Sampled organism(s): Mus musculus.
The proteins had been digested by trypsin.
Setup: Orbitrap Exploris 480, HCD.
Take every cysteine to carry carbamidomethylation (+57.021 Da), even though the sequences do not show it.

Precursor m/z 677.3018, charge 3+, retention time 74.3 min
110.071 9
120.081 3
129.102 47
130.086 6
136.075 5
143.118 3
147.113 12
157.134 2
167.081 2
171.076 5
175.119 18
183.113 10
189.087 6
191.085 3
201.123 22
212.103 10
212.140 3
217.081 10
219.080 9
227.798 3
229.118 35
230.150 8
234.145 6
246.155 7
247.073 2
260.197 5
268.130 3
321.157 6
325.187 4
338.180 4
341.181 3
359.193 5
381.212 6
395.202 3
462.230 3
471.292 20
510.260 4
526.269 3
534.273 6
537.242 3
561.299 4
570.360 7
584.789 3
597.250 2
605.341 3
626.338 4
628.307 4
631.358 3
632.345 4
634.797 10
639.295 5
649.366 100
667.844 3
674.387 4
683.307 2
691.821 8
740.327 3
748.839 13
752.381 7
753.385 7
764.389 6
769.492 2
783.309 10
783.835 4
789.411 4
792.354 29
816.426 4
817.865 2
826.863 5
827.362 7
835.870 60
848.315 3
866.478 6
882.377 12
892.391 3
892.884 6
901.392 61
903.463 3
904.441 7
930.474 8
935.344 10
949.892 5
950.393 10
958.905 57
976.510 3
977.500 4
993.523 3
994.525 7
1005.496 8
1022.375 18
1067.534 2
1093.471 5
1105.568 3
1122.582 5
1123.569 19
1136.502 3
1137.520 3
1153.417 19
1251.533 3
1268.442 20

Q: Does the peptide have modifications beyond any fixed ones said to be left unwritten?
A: Negative.

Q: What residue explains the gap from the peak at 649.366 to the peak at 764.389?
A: They sit 115.023 apart, and that matches aspartate (D) (residue mass 115.027).

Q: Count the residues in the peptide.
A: The peptide has 17 residues.

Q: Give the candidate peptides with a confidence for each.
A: IDMSSNNGCMRDPTLYR
Estimated probability: 99%
Close rivals: none found

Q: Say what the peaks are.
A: 136.08 immonium Y, 175.12 y1, 191.09 int(MS-CO), 201.12 a2, 219.08 int(MS), 229.12 b2, 247.07 int(DM), 321.16 y2-NH3, 325.19 y5(2+), 338.18 y2, 526.27 y8(2+), 631.36 y5-H2O, 632.35 y5-NH3, 634.80 y10(2+), 649.37 y5, 683.31 y11-NH3(2+), 691.82 y11(2+), 740.33 y12-NH3(2+), 748.84 y12(2+), 764.39 y6, 783.84 y13-NH3(2+), 792.35 y13(2+), 826.86 y14-H2O(2+), 827.36 y14-NH3(2+), 835.87 y14(2+), 892.39 y15-H2O(2+), 892.88 y15-NH3(2+), 901.39 y15(2+), 903.46 y7-NH3, 949.89 y16-H2O(2+), 950.39 y16-NH3(2+), 958.91 y16(2+)
Likely interfering peptide: TKEQILEEFSK, charge 2, m/z 676.36; its peaks: 147.11 y1, 230.15 b2, 234.15 y2, 359.19 b3, 381.21 y3, 639.30 y5, 752.38 y6, 993.52 y8